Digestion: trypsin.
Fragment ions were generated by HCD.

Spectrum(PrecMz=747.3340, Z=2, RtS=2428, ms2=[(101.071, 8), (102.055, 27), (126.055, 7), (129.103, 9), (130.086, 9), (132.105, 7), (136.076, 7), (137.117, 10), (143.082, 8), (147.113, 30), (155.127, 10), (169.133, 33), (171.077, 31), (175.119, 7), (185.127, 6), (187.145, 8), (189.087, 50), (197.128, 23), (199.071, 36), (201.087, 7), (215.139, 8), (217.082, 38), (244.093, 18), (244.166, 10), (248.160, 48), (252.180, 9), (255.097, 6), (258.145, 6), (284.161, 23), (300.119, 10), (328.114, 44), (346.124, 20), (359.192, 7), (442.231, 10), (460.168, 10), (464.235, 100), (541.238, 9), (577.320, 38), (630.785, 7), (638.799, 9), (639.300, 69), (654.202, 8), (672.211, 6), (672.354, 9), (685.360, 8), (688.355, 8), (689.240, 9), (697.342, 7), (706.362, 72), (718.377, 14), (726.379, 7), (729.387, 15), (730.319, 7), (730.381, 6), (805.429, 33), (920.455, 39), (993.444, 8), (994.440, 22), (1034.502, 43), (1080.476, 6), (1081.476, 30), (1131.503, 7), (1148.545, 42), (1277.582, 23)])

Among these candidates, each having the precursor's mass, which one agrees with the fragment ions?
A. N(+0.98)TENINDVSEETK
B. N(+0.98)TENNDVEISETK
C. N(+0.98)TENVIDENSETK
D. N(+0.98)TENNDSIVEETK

B, N(+0.98)TENNDVEISETK.

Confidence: 99%
Ions assigned: 147.113 y1 +K, 248.160 y2 +T, 464.235 y4 +SE, 577.320 y5 +I, 706.362 y6 +E, 805.429 y7 +V, 920.455 y8 +D, 1034.502 y9 +N, 1148.545 y10 +N, 1277.582 y11 +E, 639.300 y11++, 217.082 b2 +N(+0.98)T, 346.124 b3 +E, 460.168 b4 +N, 689.240 b6 +ND, 129.103 y1-H2O, 130.086 y1-NH3, 359.192 y3-H2O, 688.355 y6-H2O, 630.785 y11-NH3++, 199.071 b2-H2O, 328.114 b3-H2O, 672.211 b6-NH3, 189.087 a2, 244.093 int. EN, 102.055 immonium E